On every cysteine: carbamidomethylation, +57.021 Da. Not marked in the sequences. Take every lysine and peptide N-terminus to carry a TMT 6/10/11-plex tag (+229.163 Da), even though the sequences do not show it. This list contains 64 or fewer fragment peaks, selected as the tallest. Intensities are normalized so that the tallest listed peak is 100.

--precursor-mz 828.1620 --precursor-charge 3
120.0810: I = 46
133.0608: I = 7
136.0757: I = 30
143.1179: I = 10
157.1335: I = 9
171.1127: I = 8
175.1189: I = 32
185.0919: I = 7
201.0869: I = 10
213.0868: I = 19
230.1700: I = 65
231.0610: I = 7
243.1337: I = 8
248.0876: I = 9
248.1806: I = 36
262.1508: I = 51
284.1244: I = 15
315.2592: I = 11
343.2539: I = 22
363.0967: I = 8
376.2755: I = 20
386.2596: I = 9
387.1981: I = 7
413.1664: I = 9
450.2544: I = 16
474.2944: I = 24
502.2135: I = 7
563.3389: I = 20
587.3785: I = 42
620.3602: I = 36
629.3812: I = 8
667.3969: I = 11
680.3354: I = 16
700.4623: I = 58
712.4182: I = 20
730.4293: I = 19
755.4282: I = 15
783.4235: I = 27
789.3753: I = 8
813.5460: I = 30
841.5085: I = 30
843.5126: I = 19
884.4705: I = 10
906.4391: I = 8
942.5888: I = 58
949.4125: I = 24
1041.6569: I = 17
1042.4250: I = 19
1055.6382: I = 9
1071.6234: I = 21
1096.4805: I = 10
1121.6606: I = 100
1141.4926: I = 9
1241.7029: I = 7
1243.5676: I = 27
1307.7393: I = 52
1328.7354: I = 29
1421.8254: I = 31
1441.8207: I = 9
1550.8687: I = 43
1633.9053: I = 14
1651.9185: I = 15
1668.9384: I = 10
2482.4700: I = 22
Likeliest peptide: LMLLLEVISGETLPKPDR [confident]
PTMs: only the fixed ones
Formula: C107[13C]8H198N24[15N]2O31S
Share of listed intensity explained: 35%
Bonds covered: 13 of 17
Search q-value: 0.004
Measured neutral mass: 2481.464 Da
Ions assigned: {"175.1189": "y1", "230.1700": "intact tag", "315.2592": "a1", "343.2539": "b1", "387.1981": "y3", "474.2944": "b2", "587.3785": "b3", "667.3969": "internal PKPD", "700.4623": "b4", "813.5460": "b5", "841.5085": "y5", "942.5888": "b6", "1041.6569": "b7", "1055.6382": "y7", "1241.7029": "y9", "1328.7354": "y10", "1441.8207": "y11", "1651.9185": "y13-H2O", "2482.4700": "prec"}

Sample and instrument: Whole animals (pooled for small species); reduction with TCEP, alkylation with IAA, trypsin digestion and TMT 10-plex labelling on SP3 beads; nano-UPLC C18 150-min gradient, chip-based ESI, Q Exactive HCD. Experimental condition: organism: Eulimnogammarus cyaneus; material: whole body; mixed conditions: heat shock (24.6 °C, 24 h), control 6 °C before and after exposition, pooled reference. Proteolysis was carried out with trypsin. Acquired on Q Exactive. Fragment m/z values are singly charged equivalents where a charge could be assigned, and as recorded otherwise.